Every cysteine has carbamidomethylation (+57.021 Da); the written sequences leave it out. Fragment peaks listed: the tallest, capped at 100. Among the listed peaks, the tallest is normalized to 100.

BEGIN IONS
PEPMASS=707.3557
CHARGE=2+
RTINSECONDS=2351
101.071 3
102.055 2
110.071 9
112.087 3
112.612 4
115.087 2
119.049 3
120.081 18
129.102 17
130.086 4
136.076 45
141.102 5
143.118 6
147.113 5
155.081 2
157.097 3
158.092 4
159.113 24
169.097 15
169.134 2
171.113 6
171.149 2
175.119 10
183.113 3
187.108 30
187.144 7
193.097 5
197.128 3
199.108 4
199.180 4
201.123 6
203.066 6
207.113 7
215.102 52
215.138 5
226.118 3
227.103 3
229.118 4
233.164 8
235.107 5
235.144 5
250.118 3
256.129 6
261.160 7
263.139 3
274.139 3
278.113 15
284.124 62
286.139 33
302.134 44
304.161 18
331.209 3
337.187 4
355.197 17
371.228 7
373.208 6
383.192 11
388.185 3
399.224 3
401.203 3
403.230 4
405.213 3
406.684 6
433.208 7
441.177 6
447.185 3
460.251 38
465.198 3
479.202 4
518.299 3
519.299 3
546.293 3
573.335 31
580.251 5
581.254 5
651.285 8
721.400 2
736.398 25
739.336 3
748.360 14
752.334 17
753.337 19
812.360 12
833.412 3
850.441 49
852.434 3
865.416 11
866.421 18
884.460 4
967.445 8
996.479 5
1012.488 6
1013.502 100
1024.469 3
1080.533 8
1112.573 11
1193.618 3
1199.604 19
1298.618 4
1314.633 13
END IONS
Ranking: {"VDSVYNYLGVRE": "firm"}
Modified residues: none
Chemical formula: C63H96N16O21
Calculated mass: 1412.6936 Da
Mass error: +2.3 ppm
Bonds covered: 10 of 11
Taxon: Acetivibrio thermocellus
Stretches of unproven order: R11-E12
Peak identities:
m/z 1013.502: y8
m/z 284.124: b3-H2O
m/z 215.102: b2
m/z 850.441: y7
m/z 136.076: imm. Y
m/z 302.134: b3
m/z 460.251: y4
m/z 573.335: y5
m/z 187.108: a2
m/z 736.398: y6
m/z 1199.604: y10
m/z 304.161: y2
m/z 129.102: internal GV-CO
m/z 278.113: internal YN
m/z 1314.633: y11
m/z 383.192: b4-H2O
m/z 1112.573: y9
m/z 203.066: internal DS
m/z 373.208: a4
m/z 441.177: internal YNY
m/z 996.479: y8-NH3
m/z 235.144: internal VY-CO
m/z 403.230: y3
m/z 833.412: y7-NH3
m/z 274.139: a3
m/z 263.139: internal VY
m/z 112.087: imm. R-NH3
m/z 250.118: internal YN-CO
m/z 465.198: internal DSVY
m/z 401.203: b4
m/z 157.097: internal GV
m/z 102.055: imm. E
Probably co-isolated: IGDLFITATGCSR [z=2] - b2 171.113, y1 175.119, b3 286.139, b4 399.224, y4 479.202, b5 546.293, y5 580.251, y6 651.285, y7 752.334, y8 865.416, y9 1012.488

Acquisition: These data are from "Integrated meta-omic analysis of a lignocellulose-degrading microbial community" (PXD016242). Recorded for this sample: organism: SEM1b microbial consortium (Ruminiclostridium thermocellum, Coprothermobacter proteolyticus, Methanothermobacter thermautotrophicus and others); material: cells from culture; medium: spruce cellulose medium; time: 23 h. Enzymatic digestion was performed using trypsin. Fragmentation: HCD; instrument: Q Exactive.